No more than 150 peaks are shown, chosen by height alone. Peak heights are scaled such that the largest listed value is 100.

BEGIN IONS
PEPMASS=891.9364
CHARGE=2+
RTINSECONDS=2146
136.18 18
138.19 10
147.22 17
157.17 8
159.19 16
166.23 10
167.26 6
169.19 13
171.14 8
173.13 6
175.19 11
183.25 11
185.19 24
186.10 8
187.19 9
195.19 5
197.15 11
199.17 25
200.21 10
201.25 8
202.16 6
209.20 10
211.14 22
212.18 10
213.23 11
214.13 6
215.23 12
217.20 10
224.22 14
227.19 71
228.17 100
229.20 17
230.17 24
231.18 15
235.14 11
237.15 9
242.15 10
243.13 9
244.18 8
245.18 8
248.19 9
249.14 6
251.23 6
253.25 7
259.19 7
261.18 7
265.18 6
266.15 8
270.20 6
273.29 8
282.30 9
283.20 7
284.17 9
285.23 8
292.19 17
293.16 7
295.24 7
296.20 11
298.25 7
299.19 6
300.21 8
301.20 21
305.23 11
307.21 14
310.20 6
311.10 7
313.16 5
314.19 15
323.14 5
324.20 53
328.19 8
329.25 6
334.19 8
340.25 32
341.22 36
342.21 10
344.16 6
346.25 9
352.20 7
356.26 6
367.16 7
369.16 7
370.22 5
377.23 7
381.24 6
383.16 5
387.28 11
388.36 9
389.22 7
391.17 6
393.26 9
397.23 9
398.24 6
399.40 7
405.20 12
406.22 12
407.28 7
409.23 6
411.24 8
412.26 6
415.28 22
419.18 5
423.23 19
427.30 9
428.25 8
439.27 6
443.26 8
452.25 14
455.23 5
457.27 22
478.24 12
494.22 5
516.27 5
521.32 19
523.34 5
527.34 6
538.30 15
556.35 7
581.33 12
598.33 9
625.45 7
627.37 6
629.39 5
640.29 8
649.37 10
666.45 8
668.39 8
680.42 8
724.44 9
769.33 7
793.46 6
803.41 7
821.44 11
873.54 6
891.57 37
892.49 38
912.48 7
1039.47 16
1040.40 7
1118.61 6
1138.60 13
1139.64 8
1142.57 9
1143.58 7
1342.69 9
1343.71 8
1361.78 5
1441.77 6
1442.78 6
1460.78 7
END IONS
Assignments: 230.17 (b2) | 415.28 (b4) | 457.27 (y4) | 301.20 (b3) | 1039.47 (b10) | 1138.60 (b11) | 213.23 (y2-H2O or b2-NH3) | 821.44 (b8) | 387.28 (a4) | 284.17 (b3-NH3) | 397.23 (b4-H2O) | 666.45 (b7-H2O) | 1139.64 (b11 iso1) | 273.29 (a3) | 803.41 (b8-H2O) | 1040.40 (b10 iso1) | 873.54 (y8-H2O) | 793.46 (a8) | 439.27 (y4-H2O) | 494.22 (b5-H2O)
Suggested sequence: NDANPATHAFVTSPELV
Certainty: good
PTMs: none; Theoretical neutral mass: 1781.8584 Da; Intensity explained: 14%; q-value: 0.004; From protein: Aconitate hydratase, mitochondrial (408446, A0A7M7R2P2); Location: 486-502; Precursor neutral mass: 1781.858 Da; Order not fixed by the main ion series: N1-D2, P5-H8, A9-F10, T12-S13, P14-V17

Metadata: The sample was prepared from Apis mellifera. Protease for the digest: trypsin. Run on Orbitrap Exploris 240, fragmented with HCD. Fragments were measured at unit resolution, so match them within 0.5 m/z.